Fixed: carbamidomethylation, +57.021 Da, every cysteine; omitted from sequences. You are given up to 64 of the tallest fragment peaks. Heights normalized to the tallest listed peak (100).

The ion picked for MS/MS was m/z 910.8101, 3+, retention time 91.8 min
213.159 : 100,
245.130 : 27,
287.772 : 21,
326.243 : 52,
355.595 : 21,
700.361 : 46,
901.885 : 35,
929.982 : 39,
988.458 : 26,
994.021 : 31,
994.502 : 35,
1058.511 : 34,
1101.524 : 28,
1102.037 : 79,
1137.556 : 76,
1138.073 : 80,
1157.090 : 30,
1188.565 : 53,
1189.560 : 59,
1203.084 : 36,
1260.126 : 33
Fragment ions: 994.021 [y18++]; 1102.037 [y20++ +SE]; 1137.556 [y21++ +A]; 1203.084 [y22++ +M]; 213.159 [b2+ +IV]; 326.243 [b3+ +L]
Putative IDs:
- IVLMASEEGGTEIEEVAEKTPEKIK - 60%
- none of these - 40%

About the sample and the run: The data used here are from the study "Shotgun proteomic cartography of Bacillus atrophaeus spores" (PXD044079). Material from Bacillus atrophaeus ATCC 9372 was analysed. Shotgun proteomics was used to catalogue the proteome of Bacillus atrophaeus spores, a biological indicator used to test decontamination procedures. Four spore protein samples were analysed. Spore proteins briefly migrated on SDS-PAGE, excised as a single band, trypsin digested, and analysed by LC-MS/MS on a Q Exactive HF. The sample: strain: ATCC 9372; material: spores; extract: SDS-PAGE single band, trypsin digest. Digested with trypsin. MS/MS acquired on Q Exactive HF.